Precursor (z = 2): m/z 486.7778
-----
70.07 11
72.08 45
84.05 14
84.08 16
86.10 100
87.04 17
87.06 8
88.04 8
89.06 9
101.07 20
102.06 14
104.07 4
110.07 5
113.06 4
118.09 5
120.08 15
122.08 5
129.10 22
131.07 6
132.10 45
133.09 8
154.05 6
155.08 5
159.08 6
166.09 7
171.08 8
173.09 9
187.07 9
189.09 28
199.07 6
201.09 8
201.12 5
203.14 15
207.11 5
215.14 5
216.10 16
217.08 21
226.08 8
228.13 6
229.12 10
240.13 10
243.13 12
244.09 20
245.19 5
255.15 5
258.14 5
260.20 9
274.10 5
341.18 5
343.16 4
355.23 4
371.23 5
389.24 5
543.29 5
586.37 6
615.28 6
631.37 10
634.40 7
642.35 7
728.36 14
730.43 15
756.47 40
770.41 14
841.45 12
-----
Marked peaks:
- 132.10: y1+
- 203.14: y2+
- 586.37: y5+
- 756.47: y7+
- 217.08: b2+
- 274.10: b3+
- 543.29: b5+
- 642.35: b6+
- 841.45: b8+
- 199.07: b2-H2O+
- 189.09: a2+
- 159.08: int EG-CO
- 187.07: int EG
- 228.13: int VQ
- 72.08: imm(V)
- 84.05: imm(E-H2O)
- 86.10: imm(L/I)
- 101.07: imm(Q)
- 102.06: imm(E)
Call: SEGIRVQAL
Certainty: high, 99%
Other candidates: none in contention
Modified residues: none | Molecular formula: C41H73N13O14 | Error: +1.1 ppm | Matched intensity: 51% | Bond coverage: 7 of 8 | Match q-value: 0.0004 | From protein: Lipopolysaccharide-responsive and beige-like anchor protein (LRBA, P50851) | Organism: Homo sapiens | Stretches of unproven order: S1-E2

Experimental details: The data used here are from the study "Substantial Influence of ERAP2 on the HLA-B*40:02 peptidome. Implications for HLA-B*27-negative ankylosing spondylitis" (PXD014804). The sample was prepared from Homo sapiens. Experimental condition: strain: HMy2.C1R transfected with HLA-B*40:02; material: B lymphoblastoid cells; extract: HLA class I-bound peptides (W6/32 immunoaffinity, acid elution). The spectra come from peptides that were not subjected to protease digestion. Acquisition details: instrument Q Exactive, fragmentation HCD.